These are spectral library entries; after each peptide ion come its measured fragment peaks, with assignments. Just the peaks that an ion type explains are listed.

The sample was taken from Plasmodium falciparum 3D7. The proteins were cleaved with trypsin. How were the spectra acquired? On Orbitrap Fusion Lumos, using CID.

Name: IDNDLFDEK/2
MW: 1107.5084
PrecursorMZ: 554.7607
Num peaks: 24
201.123 7 a2
229.119 28 b2
258.145 22 y2-H2O
276.156 39 y2
343.159 7 b3
391.183 37 y3
440.176 8 b4-H2O
441.161 10 b4-NH3
458.188 23 b4
520.238 6 y4-H2O
571.269 7 b5
634.303 9 y5-NH3
651.336 34 y5
701.316 5 b6-NH3
718.337 8 b6
766.361 28 y6
815.353 3 b7-H2O
816.337 4 b7-NH3
833.369 18 b7
863.376 3 y7-NH3
880.404 100 y7
977.428 5 y8-H2O
978.401 5 y8-NH3
995.431 54 y8
Confidence in the match: 99%